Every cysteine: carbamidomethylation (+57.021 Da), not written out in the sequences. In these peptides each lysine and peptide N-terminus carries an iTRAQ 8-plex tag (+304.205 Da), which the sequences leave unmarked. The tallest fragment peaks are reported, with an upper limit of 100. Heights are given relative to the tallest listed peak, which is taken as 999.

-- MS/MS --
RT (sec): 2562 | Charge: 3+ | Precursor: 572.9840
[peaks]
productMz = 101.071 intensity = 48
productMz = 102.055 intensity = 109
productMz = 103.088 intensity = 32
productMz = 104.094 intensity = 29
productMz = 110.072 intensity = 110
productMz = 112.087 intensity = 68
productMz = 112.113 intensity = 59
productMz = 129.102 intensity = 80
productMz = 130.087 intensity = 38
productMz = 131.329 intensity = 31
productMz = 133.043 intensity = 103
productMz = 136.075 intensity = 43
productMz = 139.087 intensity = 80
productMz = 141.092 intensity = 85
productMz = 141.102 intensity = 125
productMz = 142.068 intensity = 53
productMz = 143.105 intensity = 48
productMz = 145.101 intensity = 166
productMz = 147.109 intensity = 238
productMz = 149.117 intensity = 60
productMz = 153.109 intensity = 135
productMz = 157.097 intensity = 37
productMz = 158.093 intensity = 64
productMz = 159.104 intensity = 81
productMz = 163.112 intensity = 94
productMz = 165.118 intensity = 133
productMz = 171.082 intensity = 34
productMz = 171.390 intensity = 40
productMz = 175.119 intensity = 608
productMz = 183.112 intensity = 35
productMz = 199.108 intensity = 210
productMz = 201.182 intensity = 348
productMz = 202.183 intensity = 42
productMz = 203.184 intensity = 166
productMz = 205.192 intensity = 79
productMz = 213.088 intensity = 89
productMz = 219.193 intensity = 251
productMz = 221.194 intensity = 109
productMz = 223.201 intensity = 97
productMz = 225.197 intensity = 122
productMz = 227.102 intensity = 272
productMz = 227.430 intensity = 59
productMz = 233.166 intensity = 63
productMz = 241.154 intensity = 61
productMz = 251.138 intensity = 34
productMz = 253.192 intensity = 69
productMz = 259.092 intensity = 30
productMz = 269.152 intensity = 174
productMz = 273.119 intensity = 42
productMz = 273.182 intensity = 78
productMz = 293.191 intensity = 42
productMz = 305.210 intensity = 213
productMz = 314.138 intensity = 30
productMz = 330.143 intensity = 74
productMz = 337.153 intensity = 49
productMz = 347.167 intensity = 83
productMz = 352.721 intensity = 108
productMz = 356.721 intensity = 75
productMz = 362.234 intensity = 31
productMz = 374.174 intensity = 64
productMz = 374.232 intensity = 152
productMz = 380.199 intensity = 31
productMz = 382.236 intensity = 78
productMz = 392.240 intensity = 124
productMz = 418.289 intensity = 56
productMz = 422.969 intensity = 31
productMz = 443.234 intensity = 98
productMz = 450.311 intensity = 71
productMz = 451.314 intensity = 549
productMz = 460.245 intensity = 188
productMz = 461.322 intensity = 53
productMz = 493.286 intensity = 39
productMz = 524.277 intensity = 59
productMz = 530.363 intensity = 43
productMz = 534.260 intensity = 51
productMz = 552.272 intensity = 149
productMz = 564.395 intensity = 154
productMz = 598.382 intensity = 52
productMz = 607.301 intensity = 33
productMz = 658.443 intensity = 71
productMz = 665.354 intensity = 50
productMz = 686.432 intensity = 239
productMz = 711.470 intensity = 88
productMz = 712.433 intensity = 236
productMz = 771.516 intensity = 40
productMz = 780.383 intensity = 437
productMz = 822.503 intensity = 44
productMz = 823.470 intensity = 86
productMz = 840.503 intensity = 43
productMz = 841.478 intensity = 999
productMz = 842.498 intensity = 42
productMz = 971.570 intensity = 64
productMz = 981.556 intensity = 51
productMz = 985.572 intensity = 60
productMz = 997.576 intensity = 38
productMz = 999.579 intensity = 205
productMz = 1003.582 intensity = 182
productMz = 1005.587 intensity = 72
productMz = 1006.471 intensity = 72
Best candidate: SCLDPEFLK
Estimated probability: 99%
Monoisotopic mass: 1715.9378 Da | Error: -4.4 ppm | Matched intensity: 21% | Backbone bonds with an ion: 8 of 8 | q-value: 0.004 | Precursor neutral mass: 1715.930 Da
Peak labels: 451.314: y1 | 564.395: y2 | 711.470: y3 | 840.503: y4 | 392.240: b1 | 552.272: b2 | 665.354: b3 | 780.383: b4 | 1006.471: b6 | 822.503: y4-H2O | 823.470: y4-NH3 | 534.260: b2-H2O | 524.277: a2 | 102.055: immonium E | 133.043: immonium C(cam) | 305.210: whole tag

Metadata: Sample: Capra hircus. Conditions of this sample: strain: Anhui white goat; material: ovary; itraq mix: prepubertal and pubertal ovaries. Protein digestion was performed with trypsin. Analysis was carried out on Q Exactive HF.